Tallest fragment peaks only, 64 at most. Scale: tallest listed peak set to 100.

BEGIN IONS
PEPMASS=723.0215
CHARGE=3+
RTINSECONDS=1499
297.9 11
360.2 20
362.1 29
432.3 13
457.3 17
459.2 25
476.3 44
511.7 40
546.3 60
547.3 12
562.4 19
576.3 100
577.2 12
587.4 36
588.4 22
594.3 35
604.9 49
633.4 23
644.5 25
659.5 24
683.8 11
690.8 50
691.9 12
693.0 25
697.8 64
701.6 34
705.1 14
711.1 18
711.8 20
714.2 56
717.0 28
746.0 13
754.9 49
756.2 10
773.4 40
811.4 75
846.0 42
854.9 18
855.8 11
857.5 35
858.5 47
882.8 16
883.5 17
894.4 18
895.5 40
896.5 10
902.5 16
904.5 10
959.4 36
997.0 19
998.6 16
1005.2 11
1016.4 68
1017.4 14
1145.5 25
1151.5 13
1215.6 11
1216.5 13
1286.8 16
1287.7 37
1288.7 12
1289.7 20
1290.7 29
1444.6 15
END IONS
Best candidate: [TMT6plex]-LNHEC[Nethylmaleimide]AEGGENLSVGQR (almost certain)
Mods: a TMT 6/10/11-plex tag on the N-terminus and N-ethylmaleimide on C5 | Elemental formula: C86[13C]4H144N27[15N]O32S | Calculated mass: 2166.0327 Da | Precursor mass error: +4.6 ppm | Protein match: Multidrug resistance-associated protein 1 (Abcc1, O35379) | Protein's organism: Mus musculus | Precursor neutral mass: 2166.043 Da | Residues whose order the peaks leave open: L1-N2, G15-Q16
Annotation: y3+ (360.2); y4+ (459.2); y5+ (546.3); y6+ (659.5); y7+ (773.4); y8+ (902.5); y9+ (959.4); y10+ (1016.4); y11+ (1145.5); y12+ (1216.5); y13+ (1444.6); b2+ (457.3); b3+ (594.3); b3++ (297.9); b4++ (362.1); b5++ (476.3); b6++ (511.7); b7+ (1151.5); b8++ (604.9); b9++ (633.4); b10++ (697.8); b11++ (754.9); b12++ (811.4); b13++ (854.9); b16++ (997.0); b11-H2O++ (746.0); b13-H2O++ (846.0); b14-H2O++ (895.5); b7++ or b3-H2O+ (576.3); p-H2O+++ (717.0); y5+ 13C (547.3); y10+ 13C (1017.4)

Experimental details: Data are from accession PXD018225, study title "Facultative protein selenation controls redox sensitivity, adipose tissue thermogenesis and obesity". Sample from Mus musculus. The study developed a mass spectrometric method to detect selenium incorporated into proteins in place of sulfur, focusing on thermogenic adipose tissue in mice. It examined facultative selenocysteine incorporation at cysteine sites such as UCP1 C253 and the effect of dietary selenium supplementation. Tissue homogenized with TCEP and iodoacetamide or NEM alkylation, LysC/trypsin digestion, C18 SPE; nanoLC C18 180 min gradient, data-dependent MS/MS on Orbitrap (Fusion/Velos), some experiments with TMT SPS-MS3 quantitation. Digest: trypsin. Spectra from LTQ Orbitrap Velos, fragmentation method CID. Fragment masses are of low resolution, good to about 0.5 m/z.